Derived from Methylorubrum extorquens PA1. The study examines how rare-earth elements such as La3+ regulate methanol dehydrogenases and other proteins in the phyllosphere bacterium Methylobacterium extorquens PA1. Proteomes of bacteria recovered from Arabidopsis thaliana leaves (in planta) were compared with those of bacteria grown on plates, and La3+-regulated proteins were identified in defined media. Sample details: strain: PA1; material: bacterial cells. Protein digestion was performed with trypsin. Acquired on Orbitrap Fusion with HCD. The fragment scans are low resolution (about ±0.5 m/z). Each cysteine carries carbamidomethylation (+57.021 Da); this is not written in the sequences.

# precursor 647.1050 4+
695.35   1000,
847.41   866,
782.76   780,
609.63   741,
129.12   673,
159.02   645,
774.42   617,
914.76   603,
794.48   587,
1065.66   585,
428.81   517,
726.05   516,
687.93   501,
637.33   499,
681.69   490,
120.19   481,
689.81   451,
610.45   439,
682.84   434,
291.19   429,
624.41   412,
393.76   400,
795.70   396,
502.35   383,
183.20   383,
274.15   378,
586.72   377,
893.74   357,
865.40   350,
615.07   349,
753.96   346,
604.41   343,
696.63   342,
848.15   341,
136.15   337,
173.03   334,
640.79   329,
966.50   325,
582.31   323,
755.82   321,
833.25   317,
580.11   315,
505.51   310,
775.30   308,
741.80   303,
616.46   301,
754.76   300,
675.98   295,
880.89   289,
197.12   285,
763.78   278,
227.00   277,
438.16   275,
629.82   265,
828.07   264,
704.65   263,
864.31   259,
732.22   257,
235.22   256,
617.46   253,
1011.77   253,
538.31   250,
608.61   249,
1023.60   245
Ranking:
#1 AKLVLKDGQPIVEDGEVVAWFSGK, very high
Modified residues: none; Molecular formula: C119H189N29O35; Calculated monoisotopic mass: 2584.3901 Da; Precursor mass error: +0.3 ppm; Matched intensity: 29%; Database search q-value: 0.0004; Protein match: Formylmethanofuran dehydrogenase subunit A (Mext_1826, A0ABF7PFH0); Location: 473-496; Observed mass: 2584.391 Da
Peak annotations:
695.35   1000 y6,
847.41   866 b16²⁺,
782.76   780 b15²⁺,
609.63   741 unassigned,
129.12   673 y1-H2O,
159.02   645 imm(W),
774.42   617 unassigned,
914.76   603 unassigned,
794.48   587 y7,
1065.66   585 unassigned,
428.81   517 unassigned,
726.05   516 unassigned,
687.93   501 unassigned,
637.33   499 unassigned,
681.69   490 unassigned,
120.19   481 imm(F),
689.81   451 unassigned,
610.45   439 unassigned,
682.84   434 unassigned,
291.19   429 y3,
624.41   412 y5,
393.76   400 unassigned,
795.70   396 unassigned,
502.35   383 unassigned,
183.20   383 unassigned,
274.15   378 unassigned,
586.72   377 unassigned,
893.74   357 y8,
865.40   350 unassigned,
615.07   349 unassigned,
753.96   346 b14²⁺,
604.41   343 unassigned,
696.63   342 b13²⁺,
848.15   341 unassigned,
136.15   337 unassigned,
173.03   334 unassigned,
640.79   329 unassigned,
966.50   325 unassigned,
582.31   323 unassigned,
755.82   321 unassigned,
833.25   317 unassigned,
580.11   315 unassigned,
505.51   310 unassigned,
775.30   308 unassigned,
741.80   303 unassigned,
616.46   301 unassigned,
754.76   300 unassigned,
675.98   295 unassigned,
880.89   289 y16²⁺,
197.12   285 unassigned,
763.78   278 unassigned,
227.00   277 unassigned,
438.16   275 y4,
629.82   265 unassigned,
828.07   264 unassigned,
704.65   263 unassigned,
864.31   259 unassigned,
732.22   257 unassigned,
235.22   256 unassigned,
617.46   253 unassigned,
1011.77   253 unassigned,
538.31   250 unassigned,
608.61   249 unassigned,
1023.60   245 unassigned